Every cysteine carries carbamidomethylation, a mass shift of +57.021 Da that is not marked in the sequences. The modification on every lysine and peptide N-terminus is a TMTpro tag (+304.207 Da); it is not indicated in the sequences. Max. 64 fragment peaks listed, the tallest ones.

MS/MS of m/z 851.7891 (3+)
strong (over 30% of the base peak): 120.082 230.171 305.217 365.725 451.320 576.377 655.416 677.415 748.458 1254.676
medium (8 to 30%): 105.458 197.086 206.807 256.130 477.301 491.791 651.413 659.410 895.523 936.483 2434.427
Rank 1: TAVTAFSSTEPGTSEQGFK - 90%
Chemical formula: C100[13C]14H179N23[15N]4O38
Mass error: +7.8 ppm
Intensity explained: 73%
Backbone bonds with an ion: 8 of 18
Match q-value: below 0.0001
Protein match: Protein PRRC2B (Prrc2b, Q7TPM1)
Protein positions: 963-981
Measured neutral mass: 2552.345 Da
Order not fixed by the main ion series: T1-A2, S7-E10, P11-Q16, G17-F18
Interpreted peaks: 120.082: immonium F, 256.130: int. PGT, 305.217: tag ion, 451.320: y1+, 477.301: b2+, 576.377: b3+, 655.416: y3+, 659.410: b4-H2O+, 677.415: b4+, 748.458: b5+, 895.523: b6+, 1254.676: y9+

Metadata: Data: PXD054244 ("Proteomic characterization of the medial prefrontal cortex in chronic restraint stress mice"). Organism of origin: Mus musculus. The sample: material: medial prefrontal cortex. The protease here was trypsin. Instrument for these spectra: Orbitrap Fusion Lumos.